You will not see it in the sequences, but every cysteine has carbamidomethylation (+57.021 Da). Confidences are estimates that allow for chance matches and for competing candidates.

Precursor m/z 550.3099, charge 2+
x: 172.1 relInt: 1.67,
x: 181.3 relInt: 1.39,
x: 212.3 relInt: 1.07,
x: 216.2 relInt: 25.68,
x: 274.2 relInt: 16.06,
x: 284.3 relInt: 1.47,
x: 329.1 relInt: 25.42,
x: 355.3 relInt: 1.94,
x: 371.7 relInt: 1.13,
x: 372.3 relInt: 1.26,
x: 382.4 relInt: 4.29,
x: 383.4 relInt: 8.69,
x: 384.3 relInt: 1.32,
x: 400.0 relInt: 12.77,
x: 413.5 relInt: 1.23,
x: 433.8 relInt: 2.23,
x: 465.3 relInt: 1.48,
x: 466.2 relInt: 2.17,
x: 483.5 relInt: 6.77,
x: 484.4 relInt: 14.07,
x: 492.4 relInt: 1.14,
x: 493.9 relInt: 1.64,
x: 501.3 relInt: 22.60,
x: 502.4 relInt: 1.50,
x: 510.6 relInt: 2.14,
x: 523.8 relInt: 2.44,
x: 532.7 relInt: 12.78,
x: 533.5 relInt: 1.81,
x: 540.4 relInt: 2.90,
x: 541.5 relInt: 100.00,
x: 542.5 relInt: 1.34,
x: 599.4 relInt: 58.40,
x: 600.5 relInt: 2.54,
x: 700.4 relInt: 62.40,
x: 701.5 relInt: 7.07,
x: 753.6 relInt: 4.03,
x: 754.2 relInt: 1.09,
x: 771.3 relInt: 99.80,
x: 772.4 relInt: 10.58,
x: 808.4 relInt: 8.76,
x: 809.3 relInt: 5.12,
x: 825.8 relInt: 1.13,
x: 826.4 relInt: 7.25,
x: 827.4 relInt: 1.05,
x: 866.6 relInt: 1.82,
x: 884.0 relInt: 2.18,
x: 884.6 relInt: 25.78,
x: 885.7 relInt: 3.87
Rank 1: TNIATPLDVR
Certainty: high, 99%
PTMs: none | Precursor mass error: +1.7 ppm | Observed mass: 1098.605 Da | Stretches of unproven order: T1-N2, P6-D8, V9-R10
Assigned peaks: 274.2 y2; 599.4 y5; 700.4 y6; 771.3 y7; 884.6 y8; 216.2 b2; 329.1 b3; 400.0 b4; 501.3 b5; 826.4 b8; 753.6 y7-H2O; 433.8 y8-H2O++; 382.4 b4-H2O; 383.4 b4-NH3; 808.4 b8-H2O; 484.4 y4-H2O or b5-NH3; 541.5 p-H2O++; 384.3 b4-NH3 iso1; 600.5 y5 iso1; 701.5 y6 iso1; 772.4 y7 iso1; 827.4 b8 iso1; 885.7 y8 iso1

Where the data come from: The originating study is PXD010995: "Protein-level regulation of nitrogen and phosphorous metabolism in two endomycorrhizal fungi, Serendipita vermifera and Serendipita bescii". Sample organism: Serendipita vermifera MAFF 305830. Recorded for this sample: method: 2D LC-MS/MS, LTQ Orbitrap. Digestion of the proteins employed trypsin. The fragment scans are low resolution (about ±0.5 m/z).